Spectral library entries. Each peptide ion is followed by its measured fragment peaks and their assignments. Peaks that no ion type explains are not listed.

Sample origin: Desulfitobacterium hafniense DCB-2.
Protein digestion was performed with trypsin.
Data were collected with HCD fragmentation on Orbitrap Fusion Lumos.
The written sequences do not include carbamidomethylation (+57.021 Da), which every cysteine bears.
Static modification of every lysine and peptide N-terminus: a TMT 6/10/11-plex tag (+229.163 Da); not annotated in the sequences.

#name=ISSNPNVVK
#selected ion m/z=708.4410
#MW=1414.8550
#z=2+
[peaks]
1073.624 / 9 "y_8+"
1040.602 / 4 "b_8+"
986.591 / 3 "y_7+"
941.533 / 11 "b_7+"
913.538 / 8 "a_7+"
899.560 / 3 "y_6+"
842.464 / 19 "b_6+"
814.469 / 5 "a_6+"
785.515 / 26 "y_5+"
728.420 / 3 "b_5+"
699.433 / 3 "precursor-H2O++"
688.462 / 4 "y_4+"
631.367 / 29 "b_4+"
613.356 / 4 "b_4-H2O+"
603.372 / 13 "a_4+"
574.418 / 6 "y_3+"
517.324 / 11 "b_3+"
499.313 / 4 "b_3-H2O+"
489.328 / 7 "a_3+"
475.349 / 21 "y_2+"
430.291 / 15 "b_2+"
376.279 / 33 "y_1+"
343.258 / 20 "b_1+"
315.262 / 22 "a_1+"
311.174 / 11 "int(PNV)"
230.172 / 100 "cleaved tag"
212.105 / 16 "int(NP)"
$$$$
Estimated confidence: confident, 99%

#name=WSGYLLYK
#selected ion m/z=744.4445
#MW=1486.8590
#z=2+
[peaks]
1112.607 / 7 "b_7+"
1084.614 / 4 "a_7+"
1072.632 / 23 "y_7+"
985.599 / 11 "y_6+"
949.542 / 25 "b_6+"
928.577 / 6 "y_5+"
921.544 / 4 "a_6+"
836.457 / 34 "b_5+"
808.461 / 10 "a_5+"
765.513 / 12 "y_4+"
723.372 / 39 "b_4+"
695.378 / 20 "a_4+"
652.429 / 21 "y_3+"
560.308 / 19 "b_3+"
539.344 / 35 "y_2+"
503.286 / 13 "b_2+"
475.291 / 4 "a_2+"
421.212 / 5 "int(SGYL)"
416.254 / 20 "b_1+"
388.258 / 11 "a_1+"
376.279 / 33 "y_1+"
334.180 / 3 "int(GYL)"
308.127 / 7 "int(SGY)"
230.172 / 100 "cleaved tag"
136.077 / 8 "imm Y"
$$$$
Estimated confidence: confident, 99%

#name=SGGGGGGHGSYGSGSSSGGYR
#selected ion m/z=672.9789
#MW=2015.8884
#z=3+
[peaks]
1221.519 / 26 "y_13+"
1164.502 / 18 "y_12+"
1077.467 / 19 "y_11+"
914.406 / 43 "y_10+"
857.384 / 17 "y_9+"
770.348 / 10 "y_8+"
667.305 / 10 "precursor-NH3+++"
659.338 / 100 "b_7+"
631.344 / 31 "a_7+"
602.315 / 26 "b_6+"
545.294 / 17 "b_5+"
470.730 / 11 "b_10++"
461.725 / 22 "b_10-H2O++"
427.214 / 31 "b_9++"
398.703 / 29 "b_8++"
230.172 / 20 "cleaved tag"
175.120 / 9 "y_1+"
136.077 / 27 "imm Y"
110.072 / 75 "imm H"
$$$$
Estimated confidence: confident, 99%

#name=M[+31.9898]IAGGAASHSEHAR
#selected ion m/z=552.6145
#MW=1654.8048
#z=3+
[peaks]
1079.506 / 11 "y_11+"
920.479 / 37 "b_8+"
902.468 / 15 "b_8-H2O+"
894.425 / 13 "y_8+"
892.483 / 9 "a_8+"
833.446 / 42 "b_7+"
823.387 / 31 "y_7+"
805.377 / 8 "y_7-H2O+"
762.408 / 79 "b_6+"
736.355 / 33 "y_6+"
734.413 / 22 "a_6+"
691.371 / 87 "b_5+"
663.376 / 6 "a_5+"
634.349 / 18 "b_4+"
599.295 / 100 "y_5+"
582.269 / 8 "y_5-NH3+"
581.284 / 6 "y_5-H2O+"
577.327 / 19 "b_3+"
512.262 / 23 "y_4+"
506.290 / 29 "b_2+"
478.294 / 10 "a_2+"
412.198 / 9 "y_7++"
403.193 / 5 "y_7-H2O++"
393.204 / 25 "b_1+"
383.219 / 27 "y_3+"
368.681 / 25 "y_6++"
366.192 / 8 "y_3-NH3+"
359.676 / 10 "y_6-H2O++"
354.144 / 9 "int(HSE)"
246.158 / 9 "y_2+"
230.172 / 8 "cleaved tag"
225.100 / 15 "int(SH)"
197.105 / 8 "int(SH-CO)"
175.121 / 23 "y_1+"
110.072 / 65 "imm H"
$$$$
Estimated confidence: fairly confident, 90%

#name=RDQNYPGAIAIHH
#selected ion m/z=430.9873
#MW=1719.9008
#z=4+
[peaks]
1060.547 / 10 "b_7+"
906.472 / 16 "b_5+"
889.446 / 9 "b_5-NH3+"
878.477 / 21 "a_5+"
743.407 / 19 "b_4+"
726.381 / 19 "b_4-NH3+"
612.337 / 6 "b_3-NH3+"
566.297 / 18 "b_8++"
530.778 / 100 "b_7++"
502.267 / 26 "b_6++"
501.304 / 9 "b_2+"
484.277 / 6 "b_2-NH3+"
477.262 / 26 "y_4+"
453.740 / 59 "b_5++"
406.224 / 7 "y_3+"
372.208 / 49 "b_4++"
363.694 / 5 "b_4-NH3++"
322.191 / 33 "int(AIH)"
315.186 / 6 "b_3++"
293.139 / 22 "y_2+"
275.128 / 67 "y_2-H2O+"
251.154 / 20 "b_2++"
230.173 / 5 "cleaved tag"
156.078 / 71 "y_1+"
155.083 / 9 "int(PG)"
136.077 / 37 "y_3+++"
110.072 / 63 "imm H"
$$$$
Estimated confidence: confident, 99%